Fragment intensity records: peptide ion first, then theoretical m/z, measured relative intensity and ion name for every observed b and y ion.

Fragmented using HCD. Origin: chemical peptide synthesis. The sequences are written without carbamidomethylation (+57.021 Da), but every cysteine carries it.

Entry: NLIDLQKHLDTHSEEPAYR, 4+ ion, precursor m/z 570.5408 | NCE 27
	855.913 = 10 (y14++)
	851.389 = 60 (y7)
	791.884 = 30 (y13++)
	764.357 = 30 (y6)
	727.837 = 70 (y12++)
	722.371 = 70 (y18+++)
	714.883 = 20 (b12++)
	684.676 = 999 (y17+++)
	659.307 = 30 (y11++)
	647.994 = 70 (b17+++)
	646.982 = 360 (y16+++)
	635.315 = 50 (y5)
	608.639 = 80 (y15+++)
	602.765 = 20 (y10++)
	595.830 = 20 (b10++)
	591.964 = 20 (b15+++)
	548.950 = 10 (b14+++)
	545.252 = 170 (y9++)
	506.272 = 120 (y4)
	494.728 = 20 (y8++)
	341.218 = 40 (b3)
	253.640 = 30 (y4++)
	228.134 = 180 (b2)
	175.119 = 20 (y1)

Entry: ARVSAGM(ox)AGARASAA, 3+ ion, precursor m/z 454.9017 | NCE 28
	821.393 = 20 (y9)
	760.377 = 20 (b8)
	689.340 = 350 (b7)
	674.358 = 709 (y8)
	637.325 = 579 (b14++)
	603.321 = 839 (y7)
	601.807 = 410 (b13++)
	558.291 = 50 (b12++)
	546.299 = 210 (y6)
	542.305 = 999 (b6)
	522.772 = 50 (b11++)
	485.283 = 90 (b5)
	475.262 = 70 (y5)
	414.246 = 40 (b4)
	411.200 = 70 (y9++)
	409.203 = 40 (b9++)
	380.692 = 80 (b8++)
	345.174 = 460 (b7++)
	337.683 = 60 (y8++)
	271.656 = 80 (b6++)
	161.092 = 90 (y2)

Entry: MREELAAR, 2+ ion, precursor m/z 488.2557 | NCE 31
	801.392 = 639 (b7)
	730.355 = 749 (b6)
	688.362 = 909 (y6)
	659.318 = 400 (b5)
	559.320 = 330 (y5)
	546.234 = 300 (b4)
	430.277 = 440 (y4)
	422.735 = 170 (y7++)
	417.191 = 70 (b3)
	317.193 = 70 (y3)
	288.149 = 170 (b2)
	246.156 = 60 (y2)
	175.119 = 999 (y1)

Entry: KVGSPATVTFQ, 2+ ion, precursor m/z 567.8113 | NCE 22
	988.546 = 765 (b10)
	841.478 = 404 (b9)
	763.398 = 128 (y7)
	740.430 = 340 (b8)
	641.362 = 85 (b7)
	595.309 = 42 (y5)
	540.314 = 64 (b6)
	494.777 = 85 (b10++)
	494.261 = 106 (y4)
	421.243 = 64 (b9++)
	395.193 = 191 (y3)
	372.224 = 128 (b4)
	294.145 = 383 (y2)
	147.076 = 999 (y1)

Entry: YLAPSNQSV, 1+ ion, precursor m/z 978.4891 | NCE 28
	774.378 = 70 (b7)
	702.342 = 340 (y7)
	646.320 = 40 (b6)
	631.305 = 999 (y6)
	447.220 = 30 (y4)
	348.192 = 30 (b3)
	333.177 = 30 (y3)
	277.155 = 40 (b2)

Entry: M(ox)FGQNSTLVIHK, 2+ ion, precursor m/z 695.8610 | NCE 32
	1243.679 = 70 (y11)
	1096.611 = 679 (y10)
	1039.589 = 120 (y9)
	994.466 = 110 (b9)
	911.531 = 539 (y8)
	797.488 = 320 (y7)
	710.456 = 190 (y6)
	609.408 = 100 (y5)
	548.809 = 70 (y10++)
	496.324 = 250 (y4)
	480.191 = 70 (b4)
	397.256 = 450 (y3)
	352.133 = 250 (b3)
	295.111 = 589 (b2)
	284.172 = 999 (y2)
	147.113 = 320 (y1)

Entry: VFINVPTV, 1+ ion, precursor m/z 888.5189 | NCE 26
	771.440 = 40 (b7)
	670.392 = 40 (b6)
	573.340 = 999 (b5)
	529.298 = 10 (y5)
	474.271 = 999 (b4)
	415.255 = 130 (y4)
	360.228 = 130 (b3)
	316.187 = 679 (y3)
	247.144 = 250 (b2)
	219.134 = 20 (y2)

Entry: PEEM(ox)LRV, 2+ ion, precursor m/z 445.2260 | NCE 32
	792.392 = 999 (y6)
	663.349 = 796 (y5)
	534.307 = 152 (y4)
	503.181 = 51 (b4)
	387.271 = 102 (y3)
	386.687 = 152 (b6++)
	356.145 = 102 (b3)
	332.178 = 34 (y5++)
	274.187 = 102 (y2)
	267.657 = 17 (y4++)
	227.103 = 508 (b2)
	118.086 = 51 (y1)

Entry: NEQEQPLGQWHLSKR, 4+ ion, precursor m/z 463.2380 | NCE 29
	1011.548 = 80 (y8)
	826.468 = 140 (y6)
	726.305 = 50 (b6)
	640.389 = 160 (y5)
	629.253 = 150 (b5)
	611.346 = 829 (y10++)
	562.820 = 330 (y9++)
	506.278 = 999 (y8++)
	503.330 = 150 (y4)
	501.194 = 220 (b4)
	477.767 = 40 (y7++)
	413.738 = 110 (y6++)
	407.900 = 340 (y10+++)
	390.246 = 90 (y3)
	372.151 = 160 (b3)
	320.698 = 50 (y5++)
	303.214 = 10 (y2)
	244.093 = 70 (b2)
	175.119 = 110 (y1)

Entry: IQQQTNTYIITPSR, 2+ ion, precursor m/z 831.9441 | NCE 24
	1421.738 = 380 (y12)
	1304.684 = 70 (b11)
	1293.680 = 290 (y11)
	1203.637 = 120 (b10)
	1165.621 = 370 (y10)
	1090.553 = 110 (b9)
	1064.573 = 240 (y9)
	977.469 = 80 (b8)
	950.531 = 140 (y8)
	849.483 = 200 (y7)
	775.402 = 90 (y13++)
	713.358 = 30 (b6)
	711.373 = 320 (y12++)
	686.420 = 300 (y6)
	599.315 = 70 (b5)
	573.336 = 420 (y5)
	498.267 = 120 (b4)
	460.251 = 999 (y4)
	370.208 = 210 (b3)
	359.204 = 829 (y3)
	262.151 = 10 (y2)
	242.150 = 450 (b2)
	175.119 = 20 (y1)

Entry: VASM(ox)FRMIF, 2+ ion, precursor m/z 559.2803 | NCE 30
	1018.485 = 470 (y8)
	952.474 = 210 (b8)
	947.448 = 999 (y7)
	860.416 = 210 (y6)
	839.390 = 380 (b7)
	713.380 = 410 (y5)
	708.350 = 140 (b6)
	566.312 = 130 (y4)
	476.741 = 60 (b8++)
	474.228 = 120 (y7++)
	420.199 = 190 (b7++)
	354.679 = 120 (b6++)
	279.170 = 150 (y2)
	258.145 = 809 (b3)
	171.113 = 709 (b2)
	166.086 = 500 (y1)

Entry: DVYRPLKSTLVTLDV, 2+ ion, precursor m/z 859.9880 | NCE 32
	1373.779 = 70 (b12)
	1272.731 = 529 (b11)
	1173.663 = 340 (b10)
	1060.579 = 150 (b9)
	959.531 = 190 (b8)
	872.499 = 350 (b7)
	801.448 = 999 (b14++)
	744.404 = 549 (b6)
	743.935 = 380 (b13++)
	687.393 = 220 (b12++)
	671.409 = 110 (y12++)
	636.869 = 220 (b11++)
	587.335 = 120 (b10++)
	546.313 = 50 (y5)
	534.267 = 699 (b4)
	530.793 = 80 (b9++)
	480.269 = 60 (b8++)
	447.245 = 110 (y4)
	378.166 = 50 (b3)
	346.197 = 80 (y3)
	233.113 = 330 (y2)
	215.103 = 220 (b2)
	118.086 = 30 (y1)

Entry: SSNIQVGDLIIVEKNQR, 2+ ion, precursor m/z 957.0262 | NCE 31
	1511.854 = 250 (y13)
	1383.795 = 500 (y12)
	1284.727 = 999 (y11)
	1227.706 = 120 (y10)
	1140.626 = 20 (b11)
	1112.679 = 260 (y9)
	1027.542 = 70 (b10)
	999.595 = 270 (y8)
	914.458 = 70 (b9)
	886.510 = 420 (y7)
	869.994 = 80 (y15++)
	812.973 = 110 (y14++)
	801.374 = 40 (b8)
	773.426 = 310 (y6)
	756.431 = 130 (y13++)
	692.401 = 90 (y12++)
	686.347 = 10 (b7)
	674.358 = 230 (y5)
	642.867 = 20 (y11++)
	629.325 = 130 (b6)
	545.315 = 120 (y4)
	530.257 = 150 (b5)
	417.220 = 100 (y3)
	402.198 = 290 (b4)
	303.178 = 30 (y2)
	289.114 = 290 (b3)
	175.119 = 60 (y1)